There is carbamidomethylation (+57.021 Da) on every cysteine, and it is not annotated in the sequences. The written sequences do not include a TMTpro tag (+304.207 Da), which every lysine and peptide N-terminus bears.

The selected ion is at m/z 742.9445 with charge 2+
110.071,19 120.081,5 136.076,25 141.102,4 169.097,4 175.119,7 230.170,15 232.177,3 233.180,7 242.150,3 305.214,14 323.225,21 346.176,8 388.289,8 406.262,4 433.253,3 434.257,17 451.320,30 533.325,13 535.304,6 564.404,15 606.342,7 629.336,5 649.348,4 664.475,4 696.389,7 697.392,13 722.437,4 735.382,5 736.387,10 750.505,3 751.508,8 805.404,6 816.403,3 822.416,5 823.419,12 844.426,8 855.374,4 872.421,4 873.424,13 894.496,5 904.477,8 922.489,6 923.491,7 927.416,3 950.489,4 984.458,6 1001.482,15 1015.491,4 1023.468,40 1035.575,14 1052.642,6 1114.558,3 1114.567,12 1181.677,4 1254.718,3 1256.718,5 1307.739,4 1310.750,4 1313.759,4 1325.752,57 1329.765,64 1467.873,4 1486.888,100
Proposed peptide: ETAESVLK
Reliability: 0.90
Alternatives: none in contention
Mods: only the fixed ones
Formula: C53[13C]14H115N11[15N]4O21
Precursor mass error: +0.1 ppm
Explained intensity: 14%
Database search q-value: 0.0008
Organism: Rattus norvegicus
Measured neutral mass: 1483.874 Da
Ions assigned: 451.320 (y1); 564.404 (y2); 750.505 (y4); 434.257 (b1); 535.304 (b2); 606.342 (b3); 735.382 (b4); 822.416 (b5); 406.262 (a1); 305.214 (tag ion)

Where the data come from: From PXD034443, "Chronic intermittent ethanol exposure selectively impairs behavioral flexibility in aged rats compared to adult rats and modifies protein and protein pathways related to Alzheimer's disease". Biological source: Rattus norvegicus. Conditions of this sample: material: hippocampus; time: young adult (8 weeks old at start); tmt mix: ethanol gavage and water gavage rats; fraction: 20. The proteins underwent trypsin digestion. For these measurements the instrument was Q Exactive HF.